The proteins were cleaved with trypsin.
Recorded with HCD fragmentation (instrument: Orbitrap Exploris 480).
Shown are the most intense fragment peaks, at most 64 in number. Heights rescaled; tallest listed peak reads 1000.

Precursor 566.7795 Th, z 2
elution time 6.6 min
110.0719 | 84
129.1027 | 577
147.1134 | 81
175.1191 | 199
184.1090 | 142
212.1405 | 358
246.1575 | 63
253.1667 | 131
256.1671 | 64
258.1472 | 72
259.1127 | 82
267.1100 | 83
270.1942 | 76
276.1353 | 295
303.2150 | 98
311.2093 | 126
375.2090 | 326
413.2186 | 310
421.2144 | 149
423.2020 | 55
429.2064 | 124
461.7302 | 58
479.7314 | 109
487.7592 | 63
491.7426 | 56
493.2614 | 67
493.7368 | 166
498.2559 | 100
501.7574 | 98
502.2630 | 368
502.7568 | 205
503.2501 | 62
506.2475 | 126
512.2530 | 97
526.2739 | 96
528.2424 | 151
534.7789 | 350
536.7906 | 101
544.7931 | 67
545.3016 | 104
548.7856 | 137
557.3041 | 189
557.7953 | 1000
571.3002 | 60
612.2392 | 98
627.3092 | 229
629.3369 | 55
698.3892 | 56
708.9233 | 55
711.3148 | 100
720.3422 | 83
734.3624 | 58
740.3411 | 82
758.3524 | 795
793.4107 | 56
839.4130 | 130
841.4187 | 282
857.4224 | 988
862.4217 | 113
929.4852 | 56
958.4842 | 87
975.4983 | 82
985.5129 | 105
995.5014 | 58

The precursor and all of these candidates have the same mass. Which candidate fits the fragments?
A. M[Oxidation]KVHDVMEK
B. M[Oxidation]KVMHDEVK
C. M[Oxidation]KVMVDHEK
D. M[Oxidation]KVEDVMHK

C
b and y ion matches: 8 for A, 10 for B, 13 for C and 8 for D.

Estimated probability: 99%
What each peak is:
- 110.0719: Imm-H
- 129.1027: y1-H2O
- 147.1134: y1
- 212.1405: b2-CH4SO
- 258.1472: y2-H2O
- 259.1127: b2-NH3
- 276.1353: b2
- 311.2093: b3-CH4SO
- 375.2090: b3
- 413.2186: y3
- 429.2064: b7++
- 493.2614: y8++
- 506.2475: b4
- 528.2424: y4
- 534.7789: precursor-CH4SO++
- 627.3092: y5
- 720.3422: b6
- 740.3411: y6-H2O
- 758.3524: y6
- 839.4130: y7-H2O
- 857.4224: y7
- 985.5129: y8